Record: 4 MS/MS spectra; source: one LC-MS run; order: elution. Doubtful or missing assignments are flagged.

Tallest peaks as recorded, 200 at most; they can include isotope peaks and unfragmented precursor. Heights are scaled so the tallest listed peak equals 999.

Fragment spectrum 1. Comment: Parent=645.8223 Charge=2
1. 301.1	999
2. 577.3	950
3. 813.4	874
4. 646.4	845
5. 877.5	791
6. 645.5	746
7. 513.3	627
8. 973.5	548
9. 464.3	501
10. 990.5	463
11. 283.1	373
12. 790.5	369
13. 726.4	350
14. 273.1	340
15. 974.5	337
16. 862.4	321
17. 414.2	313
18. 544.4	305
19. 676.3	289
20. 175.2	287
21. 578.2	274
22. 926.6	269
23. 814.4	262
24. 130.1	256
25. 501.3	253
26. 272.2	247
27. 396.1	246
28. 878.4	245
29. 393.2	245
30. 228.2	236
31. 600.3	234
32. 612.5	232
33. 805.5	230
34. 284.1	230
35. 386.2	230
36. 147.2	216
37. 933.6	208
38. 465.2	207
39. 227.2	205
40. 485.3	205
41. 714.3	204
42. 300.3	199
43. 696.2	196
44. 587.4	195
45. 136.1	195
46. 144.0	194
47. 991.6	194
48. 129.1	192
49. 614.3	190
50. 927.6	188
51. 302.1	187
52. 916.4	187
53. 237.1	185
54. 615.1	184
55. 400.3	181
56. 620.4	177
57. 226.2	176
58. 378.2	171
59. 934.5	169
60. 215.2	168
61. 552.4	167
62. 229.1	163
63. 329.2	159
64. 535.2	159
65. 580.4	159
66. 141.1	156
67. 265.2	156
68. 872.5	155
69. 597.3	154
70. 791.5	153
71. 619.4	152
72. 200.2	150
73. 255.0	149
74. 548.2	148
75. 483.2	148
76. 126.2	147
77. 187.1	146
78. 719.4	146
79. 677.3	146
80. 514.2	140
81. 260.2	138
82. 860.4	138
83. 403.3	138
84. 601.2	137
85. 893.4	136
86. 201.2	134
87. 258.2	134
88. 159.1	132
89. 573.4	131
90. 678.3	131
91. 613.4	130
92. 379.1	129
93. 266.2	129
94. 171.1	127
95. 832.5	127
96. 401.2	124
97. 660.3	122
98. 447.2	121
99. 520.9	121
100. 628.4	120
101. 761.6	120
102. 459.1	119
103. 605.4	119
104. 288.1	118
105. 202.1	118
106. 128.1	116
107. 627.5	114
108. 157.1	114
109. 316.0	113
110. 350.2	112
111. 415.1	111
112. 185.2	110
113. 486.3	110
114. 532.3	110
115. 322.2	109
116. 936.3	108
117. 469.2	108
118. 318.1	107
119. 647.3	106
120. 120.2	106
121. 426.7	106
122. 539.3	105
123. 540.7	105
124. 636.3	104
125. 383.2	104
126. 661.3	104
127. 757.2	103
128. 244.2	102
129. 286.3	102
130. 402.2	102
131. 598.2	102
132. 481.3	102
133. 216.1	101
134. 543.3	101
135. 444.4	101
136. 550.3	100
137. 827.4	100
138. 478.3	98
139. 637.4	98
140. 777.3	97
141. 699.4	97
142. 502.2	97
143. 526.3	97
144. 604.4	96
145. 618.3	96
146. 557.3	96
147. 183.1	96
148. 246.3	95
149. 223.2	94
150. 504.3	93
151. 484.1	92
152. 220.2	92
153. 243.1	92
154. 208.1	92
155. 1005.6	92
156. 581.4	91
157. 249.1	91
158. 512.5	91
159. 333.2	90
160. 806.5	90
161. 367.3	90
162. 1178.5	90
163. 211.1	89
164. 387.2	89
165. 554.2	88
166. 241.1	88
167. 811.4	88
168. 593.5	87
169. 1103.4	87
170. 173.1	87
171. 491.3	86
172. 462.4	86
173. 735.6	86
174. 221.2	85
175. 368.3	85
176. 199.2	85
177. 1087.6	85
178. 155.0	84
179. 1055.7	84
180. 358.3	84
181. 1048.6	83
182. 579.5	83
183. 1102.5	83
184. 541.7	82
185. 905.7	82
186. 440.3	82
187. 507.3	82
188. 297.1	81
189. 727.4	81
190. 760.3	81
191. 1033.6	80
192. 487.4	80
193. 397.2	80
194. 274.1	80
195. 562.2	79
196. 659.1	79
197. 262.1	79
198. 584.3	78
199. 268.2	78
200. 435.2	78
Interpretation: (+42.01)-EELSNVLAAM(+15.99)R
Posterior probability: 0.85
Elemental formula: C53H91N15O20S
Share of listed intensity explained: 26%
Cleavages seen: 9 of 10
Protein's organism: Homo sapiens
Residues the ladder does not order: E1-E2
Fragment annotation: a1 = 144.0 | y1-H2O = 157.1 | y1 = 175.2 | a2 = 273.1 | b2-H2O = 283.1 | b2 = 301.1 | y2 = 322.2 | a3 = 386.2 | y3 = 393.2 | b3 = 414.2 | b3 M+1 = 415.1 | y4 = 464.3 | y4 M+1 = 465.2 | b4-H2O = 483.2 | b4 = 501.3 | b4 M+1 = 502.2 | y5 = 577.3 | y5 M+1 = 578.2 | b5-H2O = 597.3 | y6 = 676.3 | y6 M+1 = 677.3 | b6 = 714.3 | y7 = 790.5 | y7 M+1 = 791.5 | b7 = 827.4 | y8 = 877.5 | y8 M+1 = 878.4 | y9 = 990.5 | y9 M+1 = 991.6

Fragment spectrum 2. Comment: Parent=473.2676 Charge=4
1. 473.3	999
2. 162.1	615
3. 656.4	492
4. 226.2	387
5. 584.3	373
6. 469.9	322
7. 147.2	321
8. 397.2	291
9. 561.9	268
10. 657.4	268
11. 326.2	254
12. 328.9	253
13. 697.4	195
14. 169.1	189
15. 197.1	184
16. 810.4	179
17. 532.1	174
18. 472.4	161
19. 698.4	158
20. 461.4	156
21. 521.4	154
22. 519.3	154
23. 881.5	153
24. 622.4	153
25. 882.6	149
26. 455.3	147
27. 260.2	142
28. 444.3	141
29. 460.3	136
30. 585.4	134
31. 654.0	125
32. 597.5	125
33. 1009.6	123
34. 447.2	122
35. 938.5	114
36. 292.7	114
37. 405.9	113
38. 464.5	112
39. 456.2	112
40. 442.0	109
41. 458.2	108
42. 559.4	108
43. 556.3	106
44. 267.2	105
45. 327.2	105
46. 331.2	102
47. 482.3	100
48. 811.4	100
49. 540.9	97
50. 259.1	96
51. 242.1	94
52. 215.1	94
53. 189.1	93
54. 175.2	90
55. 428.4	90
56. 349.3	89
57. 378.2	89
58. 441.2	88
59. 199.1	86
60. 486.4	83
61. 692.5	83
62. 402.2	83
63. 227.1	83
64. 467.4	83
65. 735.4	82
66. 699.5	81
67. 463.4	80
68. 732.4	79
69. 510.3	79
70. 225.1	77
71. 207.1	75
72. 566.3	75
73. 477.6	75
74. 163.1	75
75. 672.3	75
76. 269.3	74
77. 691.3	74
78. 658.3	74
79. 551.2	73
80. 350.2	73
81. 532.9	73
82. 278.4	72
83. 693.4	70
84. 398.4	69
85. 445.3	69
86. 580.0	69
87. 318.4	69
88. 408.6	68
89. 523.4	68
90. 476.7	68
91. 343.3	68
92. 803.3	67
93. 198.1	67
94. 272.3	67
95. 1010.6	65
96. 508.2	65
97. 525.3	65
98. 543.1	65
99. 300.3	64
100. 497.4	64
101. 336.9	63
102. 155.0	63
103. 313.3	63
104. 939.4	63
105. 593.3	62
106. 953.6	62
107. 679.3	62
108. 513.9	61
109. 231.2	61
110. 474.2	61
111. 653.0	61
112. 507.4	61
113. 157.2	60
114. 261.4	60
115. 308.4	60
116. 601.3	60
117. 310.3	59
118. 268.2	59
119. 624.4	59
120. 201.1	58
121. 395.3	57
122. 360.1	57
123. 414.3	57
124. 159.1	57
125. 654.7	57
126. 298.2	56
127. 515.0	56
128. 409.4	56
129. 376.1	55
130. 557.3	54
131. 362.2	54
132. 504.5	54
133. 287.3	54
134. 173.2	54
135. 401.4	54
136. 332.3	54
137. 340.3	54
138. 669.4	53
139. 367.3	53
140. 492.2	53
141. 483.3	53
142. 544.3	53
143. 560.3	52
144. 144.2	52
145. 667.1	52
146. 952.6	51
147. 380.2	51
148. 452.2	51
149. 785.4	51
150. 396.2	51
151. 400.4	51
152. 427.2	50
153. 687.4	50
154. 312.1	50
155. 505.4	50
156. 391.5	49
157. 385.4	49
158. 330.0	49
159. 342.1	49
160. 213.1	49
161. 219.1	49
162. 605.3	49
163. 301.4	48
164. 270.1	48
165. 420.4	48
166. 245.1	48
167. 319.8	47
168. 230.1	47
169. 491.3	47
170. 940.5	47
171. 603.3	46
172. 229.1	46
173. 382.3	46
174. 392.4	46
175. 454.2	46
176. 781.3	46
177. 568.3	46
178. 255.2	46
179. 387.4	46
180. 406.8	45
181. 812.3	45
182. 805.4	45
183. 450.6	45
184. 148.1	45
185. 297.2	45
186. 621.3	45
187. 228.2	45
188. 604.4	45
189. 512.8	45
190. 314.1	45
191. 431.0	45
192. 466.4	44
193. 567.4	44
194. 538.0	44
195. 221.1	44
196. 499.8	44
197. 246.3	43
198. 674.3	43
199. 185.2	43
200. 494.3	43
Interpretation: (+42.01)-FQEHIIQAPKPVEAIK
Posterior probability: 0.85
Elemental formula: C88H140N22O24
Share of listed intensity explained: 26%
Cleavages seen: 12 of 15
Residues the ladder does not order: F1-E3, P9-K10
Fragment annotation: y1 = 147.2 | a1 = 162.1 | y2 = 260.2 | y6^2 = 328.9 | y3 = 331.2 | b3 = 447.2 | y4 = 460.3 | b7^2 = 469.9 | y10^2 = 540.9 | y5 = 559.4 | y5 M+1 = 560.3 | b4-H2O = 566.3 | b4 = 584.3 | b4 M+1 = 585.4 | y11^2 = 597.5 | y12^2 = 654.0 | y6 = 656.4 | y6 M+1 = 657.4 | b5-H2O = 679.3 | b5 = 697.4 | b6 = 810.4 | b6 M+1 = 811.4 | y8 = 881.5 | b7 = 938.5 | b7 M+1 = 939.4 | y9 = 952.6 | b8 = 1009.6 | b8 M+1 = 1010.6

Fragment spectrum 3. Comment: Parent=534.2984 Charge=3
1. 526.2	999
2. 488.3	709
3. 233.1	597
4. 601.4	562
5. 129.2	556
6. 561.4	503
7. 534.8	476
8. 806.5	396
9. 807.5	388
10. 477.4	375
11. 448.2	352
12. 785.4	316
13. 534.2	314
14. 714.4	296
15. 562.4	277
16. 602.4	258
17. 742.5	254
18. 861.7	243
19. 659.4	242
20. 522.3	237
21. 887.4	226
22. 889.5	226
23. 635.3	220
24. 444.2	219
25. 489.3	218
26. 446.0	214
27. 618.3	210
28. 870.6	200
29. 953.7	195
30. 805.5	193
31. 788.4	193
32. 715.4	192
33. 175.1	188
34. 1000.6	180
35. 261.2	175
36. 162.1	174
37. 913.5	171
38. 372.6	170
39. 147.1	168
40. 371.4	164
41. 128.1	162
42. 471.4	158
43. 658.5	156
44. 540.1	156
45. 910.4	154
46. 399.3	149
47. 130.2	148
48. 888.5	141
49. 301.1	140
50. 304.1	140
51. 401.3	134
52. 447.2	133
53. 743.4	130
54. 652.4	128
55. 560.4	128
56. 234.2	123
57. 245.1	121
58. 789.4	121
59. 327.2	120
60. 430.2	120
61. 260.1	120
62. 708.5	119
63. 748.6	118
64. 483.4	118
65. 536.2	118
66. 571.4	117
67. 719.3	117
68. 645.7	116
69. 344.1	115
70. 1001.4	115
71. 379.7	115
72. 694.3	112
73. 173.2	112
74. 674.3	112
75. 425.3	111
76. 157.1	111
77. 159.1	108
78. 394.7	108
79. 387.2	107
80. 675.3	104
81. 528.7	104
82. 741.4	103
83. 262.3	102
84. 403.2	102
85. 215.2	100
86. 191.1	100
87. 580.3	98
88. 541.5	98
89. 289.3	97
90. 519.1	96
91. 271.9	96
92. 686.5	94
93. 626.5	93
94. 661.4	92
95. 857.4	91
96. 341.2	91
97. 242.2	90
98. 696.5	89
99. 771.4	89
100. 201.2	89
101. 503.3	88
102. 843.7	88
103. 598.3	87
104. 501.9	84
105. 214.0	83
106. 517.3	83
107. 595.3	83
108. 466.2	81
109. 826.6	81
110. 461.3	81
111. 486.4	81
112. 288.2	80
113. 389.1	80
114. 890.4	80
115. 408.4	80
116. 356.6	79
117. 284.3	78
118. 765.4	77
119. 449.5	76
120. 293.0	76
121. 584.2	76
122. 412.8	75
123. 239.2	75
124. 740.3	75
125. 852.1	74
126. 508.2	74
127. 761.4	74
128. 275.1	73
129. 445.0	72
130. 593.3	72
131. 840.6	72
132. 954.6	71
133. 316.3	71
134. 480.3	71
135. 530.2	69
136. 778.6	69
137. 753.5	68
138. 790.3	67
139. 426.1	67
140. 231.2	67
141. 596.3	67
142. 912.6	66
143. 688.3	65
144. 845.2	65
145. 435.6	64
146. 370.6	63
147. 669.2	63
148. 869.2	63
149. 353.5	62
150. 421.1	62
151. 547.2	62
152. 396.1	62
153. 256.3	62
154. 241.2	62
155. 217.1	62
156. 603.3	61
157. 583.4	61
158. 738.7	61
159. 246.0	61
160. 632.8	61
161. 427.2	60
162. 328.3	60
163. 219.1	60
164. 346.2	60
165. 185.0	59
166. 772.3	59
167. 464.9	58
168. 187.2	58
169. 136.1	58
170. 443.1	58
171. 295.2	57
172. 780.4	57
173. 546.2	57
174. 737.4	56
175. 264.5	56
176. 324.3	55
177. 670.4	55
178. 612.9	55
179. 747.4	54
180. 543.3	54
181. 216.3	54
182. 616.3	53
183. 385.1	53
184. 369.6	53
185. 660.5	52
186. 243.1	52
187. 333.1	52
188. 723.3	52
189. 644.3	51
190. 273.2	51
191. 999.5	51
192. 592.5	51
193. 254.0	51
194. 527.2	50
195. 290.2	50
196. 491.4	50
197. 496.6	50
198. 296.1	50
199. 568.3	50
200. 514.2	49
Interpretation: (+42.01)-IHHDVNELLSLLR
Posterior probability: 0.60
Fragment annotation: a1 = 128.1 | y1 = 175.1 | y2 = 288.2 | b6^2 = 379.7 | y3 = 401.3 | b3 = 430.2 | b7^2 = 444.2 | y4 = 488.3 | y4 M+1 = 489.3 | y5 = 601.4 | y5 M+1 = 602.4 | b5 = 644.3 | y7 = 843.7 | b7 = 887.4 | b7 M+1 = 888.5

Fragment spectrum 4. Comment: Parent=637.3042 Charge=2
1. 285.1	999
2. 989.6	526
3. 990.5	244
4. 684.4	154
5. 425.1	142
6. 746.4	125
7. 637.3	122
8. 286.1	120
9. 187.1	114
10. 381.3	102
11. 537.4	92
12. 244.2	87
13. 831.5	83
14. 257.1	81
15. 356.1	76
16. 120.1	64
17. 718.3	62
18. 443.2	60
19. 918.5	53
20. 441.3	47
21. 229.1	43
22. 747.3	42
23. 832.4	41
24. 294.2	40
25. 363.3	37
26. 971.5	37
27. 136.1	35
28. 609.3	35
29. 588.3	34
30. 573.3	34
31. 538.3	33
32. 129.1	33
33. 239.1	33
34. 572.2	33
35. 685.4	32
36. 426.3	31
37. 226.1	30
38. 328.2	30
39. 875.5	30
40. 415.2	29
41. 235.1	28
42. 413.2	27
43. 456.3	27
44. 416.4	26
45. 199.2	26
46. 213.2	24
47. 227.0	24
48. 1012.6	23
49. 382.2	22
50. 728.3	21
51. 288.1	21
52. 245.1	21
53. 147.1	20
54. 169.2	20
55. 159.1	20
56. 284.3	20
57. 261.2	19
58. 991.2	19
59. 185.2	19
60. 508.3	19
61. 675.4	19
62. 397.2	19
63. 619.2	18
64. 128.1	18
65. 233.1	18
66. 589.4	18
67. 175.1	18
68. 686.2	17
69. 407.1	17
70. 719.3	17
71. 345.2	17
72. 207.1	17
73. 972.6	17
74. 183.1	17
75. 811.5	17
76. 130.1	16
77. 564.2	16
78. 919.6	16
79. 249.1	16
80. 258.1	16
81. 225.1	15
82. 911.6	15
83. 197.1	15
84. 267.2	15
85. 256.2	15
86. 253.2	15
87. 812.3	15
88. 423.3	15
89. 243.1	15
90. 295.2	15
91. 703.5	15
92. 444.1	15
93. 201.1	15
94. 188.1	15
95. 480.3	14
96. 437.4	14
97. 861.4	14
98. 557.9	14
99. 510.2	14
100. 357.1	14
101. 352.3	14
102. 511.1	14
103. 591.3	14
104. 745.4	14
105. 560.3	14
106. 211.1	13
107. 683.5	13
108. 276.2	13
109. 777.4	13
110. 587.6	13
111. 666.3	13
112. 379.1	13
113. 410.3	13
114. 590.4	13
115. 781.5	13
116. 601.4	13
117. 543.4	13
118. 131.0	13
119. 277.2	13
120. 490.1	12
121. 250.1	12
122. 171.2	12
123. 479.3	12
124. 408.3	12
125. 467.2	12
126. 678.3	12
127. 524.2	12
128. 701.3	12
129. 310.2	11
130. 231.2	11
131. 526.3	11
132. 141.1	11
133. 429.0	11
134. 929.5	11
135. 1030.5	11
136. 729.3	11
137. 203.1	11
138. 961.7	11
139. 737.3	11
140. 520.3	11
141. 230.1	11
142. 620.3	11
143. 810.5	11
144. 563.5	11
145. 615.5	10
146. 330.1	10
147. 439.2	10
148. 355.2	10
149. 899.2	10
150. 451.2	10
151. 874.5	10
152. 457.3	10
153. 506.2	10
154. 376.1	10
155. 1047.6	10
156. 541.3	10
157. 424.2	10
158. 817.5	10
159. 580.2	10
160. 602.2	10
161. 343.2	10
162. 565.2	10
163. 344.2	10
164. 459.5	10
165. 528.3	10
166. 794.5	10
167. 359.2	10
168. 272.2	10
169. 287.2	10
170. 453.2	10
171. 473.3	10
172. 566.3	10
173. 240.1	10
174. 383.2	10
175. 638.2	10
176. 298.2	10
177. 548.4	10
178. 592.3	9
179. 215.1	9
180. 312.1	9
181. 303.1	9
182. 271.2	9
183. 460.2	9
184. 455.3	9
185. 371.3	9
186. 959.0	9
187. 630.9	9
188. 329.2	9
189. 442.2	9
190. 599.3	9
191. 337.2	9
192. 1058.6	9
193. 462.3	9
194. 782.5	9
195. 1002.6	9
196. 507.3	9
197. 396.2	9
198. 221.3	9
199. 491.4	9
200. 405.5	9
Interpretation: FDASFFGVHPK plus a sodium ion in place of a proton (+21.982 Da), site not determined
Posterior probability: 0.90
Fragment annotation: y1-H2O = 129.1 | y1 = 147.1 | y2-H2O = 226.1 | y2 = 244.2 | a2 = 257.1 | b2 = 285.1 | a3 = 328.2 | b3 = 356.1 | b3 M+1 = 357.1 | y3-H2O = 363.3 | y3 = 381.3 | y3 M+1 = 382.2 | a4 = 415.2 | b4-H2O = 425.1 | b4-H2O M+1 = 426.3 | b4 = 443.2 | b4 M+1 = 444.1 | y5 = 537.4 | y5 M+1 = 538.3 | b5-H2O = 572.2 | y6 = 684.4 | y6 M+1 = 685.4 | y7 = 831.5 | y7 M+1 = 832.4 | y8 = 918.5 | y8 M+1 = 919.6 | y9-H2O = 971.5 | y9-H2O M+1 = 972.6 | y9 = 989.6 | y9 M+1 = 990.5

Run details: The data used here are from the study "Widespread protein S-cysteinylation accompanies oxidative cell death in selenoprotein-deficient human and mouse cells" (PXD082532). Organisms in this study: Homo sapiens and Mus musculus. The study asks whether disrupting selenocysteine metabolism upstream of GPX4 drives oxidative cell death, measuring protein S-cysteinylation. PSTK-knockout human HT-1080 cells and Txnrd1-knockout mouse Pfa1 cells were treated with or without buthionine sulfoximine to deplete glutathione, in the presence of liproxstatin-1, and cysteinylated, NEM-capped and unmodified cysteines were quantified in the same run. Experimental condition: extract: in-gel tryptic digest. Enzyme: trypsin. Instrument: Orbitrap Fusion Lumos; fragmentation: HCD. Expect fragment mass errors of up to 0.5 m/z.